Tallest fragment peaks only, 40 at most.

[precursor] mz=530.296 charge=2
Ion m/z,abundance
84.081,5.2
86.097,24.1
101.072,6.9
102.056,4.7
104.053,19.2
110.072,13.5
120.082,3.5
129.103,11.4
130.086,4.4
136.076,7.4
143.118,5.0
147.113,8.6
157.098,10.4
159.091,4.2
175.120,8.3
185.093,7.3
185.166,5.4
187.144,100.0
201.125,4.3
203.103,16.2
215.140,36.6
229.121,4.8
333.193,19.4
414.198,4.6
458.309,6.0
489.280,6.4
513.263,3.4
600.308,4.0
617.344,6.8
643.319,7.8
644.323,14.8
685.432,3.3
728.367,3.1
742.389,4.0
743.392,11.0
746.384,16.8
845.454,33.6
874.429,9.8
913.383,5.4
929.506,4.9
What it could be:
1) TLVEQGVWK: 0.99
Formula: C49H78N12O14
Explained intensity: 66%
Protein: NAD-dependent epimerase/dehydratase domain-containing protein (SMACR_06898, A0A8S8ZZ93)
Protein's organism: Sordaria macrospora
Residues whose order the peaks leave open: T1-L2, G6-V7
Peak assignments: imm(K-NH3) 84.08, imm(L/I) 86.10, imm(Q) 101.07, imm(E) 102.06, y1-H2O 129.10, y1-NH3 130.09, y1 147.11, internal-GV 157.10, imm(W) 159.09, a2 187.14, internal-VE-CO 201.13, b2 215.14, internal-VE 229.12, y2 333.19, internal-VEQG 414.20, y4 489.28, y5 617.34, y6-H2O 728.37, y6 746.38, y7 845.45

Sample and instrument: The sample derives from Sordaria macrospora. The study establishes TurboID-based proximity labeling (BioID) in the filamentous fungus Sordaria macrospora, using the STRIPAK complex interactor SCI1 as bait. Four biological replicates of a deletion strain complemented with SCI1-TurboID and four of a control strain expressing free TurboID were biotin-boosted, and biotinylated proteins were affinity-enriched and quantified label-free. Experimental condition: material: mycelium; medium: Sordaria Westergaard's medium with 50 nM biotin and 40 mg/L arginine; time: 4 days growth; treatment: biotin boost 10 µM, 30 min; extract: biotin affinity purification (Strep-Tactin). The protein sample was treated with trypsin for digestion. What were the spectra measured on? Q Exactive HF. Fragments with a clear isotope pattern were recalculated as singly charged ions.